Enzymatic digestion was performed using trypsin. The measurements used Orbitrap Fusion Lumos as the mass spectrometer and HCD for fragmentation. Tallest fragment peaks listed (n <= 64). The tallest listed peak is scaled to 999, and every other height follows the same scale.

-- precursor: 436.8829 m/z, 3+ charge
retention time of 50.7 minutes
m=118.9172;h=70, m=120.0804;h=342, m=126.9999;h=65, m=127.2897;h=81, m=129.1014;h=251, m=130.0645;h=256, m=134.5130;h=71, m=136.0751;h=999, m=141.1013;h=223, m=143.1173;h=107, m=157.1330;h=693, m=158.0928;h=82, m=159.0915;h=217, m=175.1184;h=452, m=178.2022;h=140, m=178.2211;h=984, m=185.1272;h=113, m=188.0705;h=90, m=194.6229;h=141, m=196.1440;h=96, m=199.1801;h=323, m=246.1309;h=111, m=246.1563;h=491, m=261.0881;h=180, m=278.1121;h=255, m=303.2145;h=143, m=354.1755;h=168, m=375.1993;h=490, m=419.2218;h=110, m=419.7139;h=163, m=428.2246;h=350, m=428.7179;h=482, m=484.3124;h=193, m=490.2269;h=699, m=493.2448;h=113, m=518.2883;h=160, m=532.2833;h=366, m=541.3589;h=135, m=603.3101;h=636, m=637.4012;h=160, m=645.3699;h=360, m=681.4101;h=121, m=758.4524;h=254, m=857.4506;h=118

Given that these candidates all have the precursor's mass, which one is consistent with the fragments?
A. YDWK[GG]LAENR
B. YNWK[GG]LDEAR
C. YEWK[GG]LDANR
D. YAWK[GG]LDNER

Candidate B, YNWK[GG]LDEAR. In terms of matched b and y ions, the counts are 1 for A, 6 for B, 1 for C and 1 for D.

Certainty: 99%
Fragment annotation: 175.1184 y1, 246.1563 y2, 375.1993 y3, 490.2269 y4, 603.3101 y5, 278.1121 b2, 158.0928 y1-NH3, 261.0881 b2-NH3, 136.0751 immonium Y, 159.0915 immonium W